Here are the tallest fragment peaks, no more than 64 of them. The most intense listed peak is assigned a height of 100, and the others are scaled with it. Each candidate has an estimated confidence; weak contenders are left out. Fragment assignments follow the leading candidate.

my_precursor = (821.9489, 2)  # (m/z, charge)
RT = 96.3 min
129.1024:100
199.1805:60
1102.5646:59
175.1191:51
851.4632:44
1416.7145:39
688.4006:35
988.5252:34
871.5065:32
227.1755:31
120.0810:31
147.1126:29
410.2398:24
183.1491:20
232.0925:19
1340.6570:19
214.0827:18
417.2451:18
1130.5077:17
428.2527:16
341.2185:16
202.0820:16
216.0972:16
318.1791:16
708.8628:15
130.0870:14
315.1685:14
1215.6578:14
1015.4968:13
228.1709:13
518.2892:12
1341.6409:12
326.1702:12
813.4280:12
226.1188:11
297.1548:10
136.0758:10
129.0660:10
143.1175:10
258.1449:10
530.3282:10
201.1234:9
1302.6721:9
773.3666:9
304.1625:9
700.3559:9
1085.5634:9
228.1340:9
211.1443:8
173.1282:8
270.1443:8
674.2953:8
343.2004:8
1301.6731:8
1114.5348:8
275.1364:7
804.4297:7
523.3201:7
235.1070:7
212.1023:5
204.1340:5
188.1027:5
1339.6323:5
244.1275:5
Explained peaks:
* 175.1191 = y1 +R
* 304.1625 = y2 +E
* 417.2451 = y3 +I
* 518.2892 = y4 +T
* 688.4006 = y6 +GL
* 851.4632 = y7 +Y
* 988.5252 = y8 +H
* 1102.5646 = y9 +N
* 1215.6578 = y10 +I
* 1302.6721 = y11 +S
* 1416.7145 = y12 +N
* 708.8628 = y12²⁺
* 227.1755 = b2 +LI
* 341.2185 = b3 +N
* 428.2527 = b4 +S
* 700.3559 = y12-NH3²⁺
* 410.2398 = b4-H2O
* 523.3201 = b5-H2O
* 199.1805 = a2
* 813.4280 = p-NH3²⁺
* 173.1282 = int SI-CO
* 201.1234 = int SI
* 202.0820 = int NS
* 228.1340 = int IN
* 297.1548 = int INS-H2O
* 315.1685 = int INS
* 136.0758 = Y immonium
Top candidate: LINSINHYGLTIER
Confidence: secure, 99%
Mods: none
Elemental formula: C73H119N21O22
Mass error: -0.4 ppm
Share of listed intensity explained: 52%
Cleavages seen: 11 of 13
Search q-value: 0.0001
Measured neutral mass: 1641.883 Da
Residues the ladder does not order: G9-L10

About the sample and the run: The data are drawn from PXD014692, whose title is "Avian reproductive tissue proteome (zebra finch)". This one is from Taeniopygia guttata. Sample conditions: run type: fraction series; extract: RIPA buffer protein extract, SDS-PAGE in-gel tryptic digest. The protease used was trypsin. MS instrument: Q Exactive | fragmentation: HCD.